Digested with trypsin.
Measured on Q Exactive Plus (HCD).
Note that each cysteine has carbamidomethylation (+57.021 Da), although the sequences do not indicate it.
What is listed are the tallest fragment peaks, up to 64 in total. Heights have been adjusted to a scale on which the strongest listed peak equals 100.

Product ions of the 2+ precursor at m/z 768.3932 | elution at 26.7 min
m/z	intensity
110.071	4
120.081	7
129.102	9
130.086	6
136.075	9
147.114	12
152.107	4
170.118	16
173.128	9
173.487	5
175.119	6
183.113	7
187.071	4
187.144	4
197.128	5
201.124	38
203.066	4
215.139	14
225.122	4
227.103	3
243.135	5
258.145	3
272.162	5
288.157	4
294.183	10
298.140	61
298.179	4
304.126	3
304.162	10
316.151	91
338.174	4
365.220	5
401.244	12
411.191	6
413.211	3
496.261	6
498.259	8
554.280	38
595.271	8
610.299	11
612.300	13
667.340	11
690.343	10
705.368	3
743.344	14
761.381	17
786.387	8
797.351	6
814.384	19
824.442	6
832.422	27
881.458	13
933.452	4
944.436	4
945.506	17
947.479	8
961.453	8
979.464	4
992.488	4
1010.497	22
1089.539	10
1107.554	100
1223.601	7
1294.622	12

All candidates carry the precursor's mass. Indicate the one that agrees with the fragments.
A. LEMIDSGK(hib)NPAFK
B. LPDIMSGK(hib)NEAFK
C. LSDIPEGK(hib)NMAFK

Select C (LSDIPEGK(hib)NMAFK). Per candidate, the matched b and y ions number 4 for A, 3 for B and 12 for C.

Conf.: probable
What each peak is:
y9: 1107.55
b3: 316.15
b3-H2O: 298.14
y9²⁺: 554.28
b2: 201.12
y8: 1010.50
int PEGK(hib)NM: 743.34
int PEGK(hib)N: 612.30
y7: 881.46
y1: 147.11
y5: 610.30
y2: 294.18
y9-H2O: 1089.54
y1-H2O: 129.10
a2: 173.13
int PEGK(hib): 498.26
b2-H2O: 183.11
imm F: 120.08
y6: 824.44
y1-NH3: 130.09
y4: 496.26
y3: 365.22
int GK(hib): 272.16
int EG: 187.07
a3: 288.16
y8-H2O: 992.49
int SD: 203.07
int PE: 227.10